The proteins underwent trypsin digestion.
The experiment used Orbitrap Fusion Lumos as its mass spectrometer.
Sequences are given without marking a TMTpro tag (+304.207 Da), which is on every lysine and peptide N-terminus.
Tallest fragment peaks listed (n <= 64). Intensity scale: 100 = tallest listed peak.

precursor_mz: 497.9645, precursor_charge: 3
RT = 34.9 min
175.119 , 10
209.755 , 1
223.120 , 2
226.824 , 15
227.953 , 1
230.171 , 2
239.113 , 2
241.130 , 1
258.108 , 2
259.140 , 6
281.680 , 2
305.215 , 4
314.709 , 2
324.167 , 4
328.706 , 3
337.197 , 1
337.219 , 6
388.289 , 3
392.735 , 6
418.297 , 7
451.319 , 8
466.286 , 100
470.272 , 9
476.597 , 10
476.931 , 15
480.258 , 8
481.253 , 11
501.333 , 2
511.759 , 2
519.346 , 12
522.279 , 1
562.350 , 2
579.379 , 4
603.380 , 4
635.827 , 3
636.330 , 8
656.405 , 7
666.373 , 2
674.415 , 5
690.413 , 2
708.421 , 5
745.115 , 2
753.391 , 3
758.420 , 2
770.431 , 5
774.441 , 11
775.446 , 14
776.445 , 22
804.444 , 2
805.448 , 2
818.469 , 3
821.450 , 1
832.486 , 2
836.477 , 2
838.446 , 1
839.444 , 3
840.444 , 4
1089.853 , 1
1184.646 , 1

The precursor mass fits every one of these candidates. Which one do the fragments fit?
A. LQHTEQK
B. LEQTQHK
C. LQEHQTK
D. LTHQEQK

Answer D: LTHQEQK. b and y ion matches: 5 for A, 3 for B, 2 for C and 9 for D.

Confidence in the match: 99%
Peak labels: y2-NH3++ 281.680 | whole tag 305.215 | b3++ 328.706 | b4++ 392.735 | b1 418.297 | y1 451.319 | b2-H2O 501.333 | b2 519.346 | y2-NH3 562.350 | y2 579.379 | b3 656.405 | y3-H2O 690.413 | y3 708.421 | y4-H2O 818.469 | y4 836.477